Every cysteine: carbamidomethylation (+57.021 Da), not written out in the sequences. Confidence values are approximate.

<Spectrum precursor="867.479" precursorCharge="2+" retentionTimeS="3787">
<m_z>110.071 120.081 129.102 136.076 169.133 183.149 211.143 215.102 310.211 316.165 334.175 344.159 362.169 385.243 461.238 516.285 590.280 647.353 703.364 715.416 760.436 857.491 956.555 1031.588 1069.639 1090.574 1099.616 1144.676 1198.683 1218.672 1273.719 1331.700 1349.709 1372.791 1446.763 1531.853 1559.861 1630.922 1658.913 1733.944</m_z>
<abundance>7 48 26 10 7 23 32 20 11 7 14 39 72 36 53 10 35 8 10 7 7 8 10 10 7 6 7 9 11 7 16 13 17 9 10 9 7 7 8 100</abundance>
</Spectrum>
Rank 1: (+42.01)-ATFVELSTKAKMPIVG (99%)
Assignments: 1733.944 = prec | 362.169 = b3 | 461.238 = b4 | 120.081 = immonium F | 344.159 = b3-18 | 385.243 = y4 | 590.280 = b5 | 211.143 = internal-PI | 183.149 = internal-PI-28 | 215.102 = b2 | 1349.709 = b12 | 1273.719 = y12 | 334.175 = a3 | 1331.700 = b12-18 | 310.211 = internal-PIV | 1031.588 = y10 | 703.364 = b6 | 1446.763 = b13 | 516.285 = y5 | 1144.676 = y11 | 1372.791 = y13 | 1658.913 = b15 | 1218.672 = b11 | 715.416 = y7 | 760.436 = y14^2 | 1630.922 = a15 | 1090.574 = b10

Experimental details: Sample species: Homo sapiens. The sample: material: jejunum biopsy tissue; extract: peptides, guanidine HCl homogenate, acetonitrile precipitation, HLB solid phase extraction, reduced and alkylated. No protease was added before measurement. Tandem mass spectra were obtained on Q Exactive.